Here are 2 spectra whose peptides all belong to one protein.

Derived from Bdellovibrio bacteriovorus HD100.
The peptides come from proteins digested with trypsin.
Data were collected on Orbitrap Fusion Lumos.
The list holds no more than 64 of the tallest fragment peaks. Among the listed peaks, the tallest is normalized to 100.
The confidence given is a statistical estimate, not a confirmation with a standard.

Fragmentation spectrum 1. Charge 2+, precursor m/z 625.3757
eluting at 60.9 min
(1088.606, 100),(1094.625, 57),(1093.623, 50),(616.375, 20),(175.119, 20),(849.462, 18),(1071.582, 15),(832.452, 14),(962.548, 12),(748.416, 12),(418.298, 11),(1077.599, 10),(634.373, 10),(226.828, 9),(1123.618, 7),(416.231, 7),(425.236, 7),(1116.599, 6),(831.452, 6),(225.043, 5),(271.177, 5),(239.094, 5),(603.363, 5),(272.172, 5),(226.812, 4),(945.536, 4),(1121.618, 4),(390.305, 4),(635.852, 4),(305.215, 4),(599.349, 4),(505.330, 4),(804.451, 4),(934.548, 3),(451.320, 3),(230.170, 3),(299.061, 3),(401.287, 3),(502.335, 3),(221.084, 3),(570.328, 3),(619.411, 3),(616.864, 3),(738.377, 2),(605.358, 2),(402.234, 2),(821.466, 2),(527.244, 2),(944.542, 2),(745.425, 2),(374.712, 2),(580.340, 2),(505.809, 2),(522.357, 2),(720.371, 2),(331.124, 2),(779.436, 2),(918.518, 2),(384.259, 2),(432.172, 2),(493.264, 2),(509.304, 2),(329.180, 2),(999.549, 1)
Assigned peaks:
ion	m/z
y1	175.119
y3	401.287
y4	502.335
y5	616.375
y6	745.425
y7	832.452
b1	418.298
b2	505.330
b3	634.373
b4	748.416
b5	849.462
b6	962.548
y2-NH3	271.177
y3-NH3	384.259
y5-NH3	599.349
b5-H2O	831.452
b6-H2O	944.542
a1	390.305
a5	821.466
a6	934.548
prec-NH3++	616.864
int. NTL	329.180
int. SEN	331.124
int. SENT	432.172
whole tag	305.215
Candidate: (tmtpro)-LSENTLLR (very high, 99%)

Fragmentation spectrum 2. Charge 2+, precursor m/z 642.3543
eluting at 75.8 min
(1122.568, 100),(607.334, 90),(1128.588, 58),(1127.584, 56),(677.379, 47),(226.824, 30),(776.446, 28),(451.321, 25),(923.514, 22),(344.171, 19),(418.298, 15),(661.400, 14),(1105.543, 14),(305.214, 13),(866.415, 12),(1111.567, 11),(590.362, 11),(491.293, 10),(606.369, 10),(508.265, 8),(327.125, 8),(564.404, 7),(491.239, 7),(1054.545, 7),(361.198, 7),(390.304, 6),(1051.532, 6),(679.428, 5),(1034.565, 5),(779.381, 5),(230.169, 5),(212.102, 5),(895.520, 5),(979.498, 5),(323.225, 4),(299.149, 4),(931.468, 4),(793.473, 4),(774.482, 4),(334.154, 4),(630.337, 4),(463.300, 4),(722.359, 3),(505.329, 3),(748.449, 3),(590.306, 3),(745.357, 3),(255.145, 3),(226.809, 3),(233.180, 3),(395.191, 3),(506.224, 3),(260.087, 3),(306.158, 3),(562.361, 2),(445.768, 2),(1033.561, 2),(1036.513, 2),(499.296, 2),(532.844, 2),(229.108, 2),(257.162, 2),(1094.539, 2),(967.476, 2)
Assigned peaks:
ion	m/z
y2	361.198
y3	508.265
y4	607.334
y5	722.359
y6	779.381
y7	866.415
b1	418.298
b2	505.329
b4	677.379
b5	776.446
b6	923.514
y2-NH3	344.171
y3-NH3	491.239
y4-NH3	590.306
a1	390.304
a5	748.449
a6	895.520
int. SGD	260.087
whole tag	305.214
Candidate: (tmtpro)-LSGDVFWR (very high, 99%)

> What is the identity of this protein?
FecR protein domain-containing protein (Bd3031, Q6MIW4).

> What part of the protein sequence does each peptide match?
LSENTLLR (96-103), LSGDVFWR (286-293).

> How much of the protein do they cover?
Coverage by residue: 16 of 1000 (2%).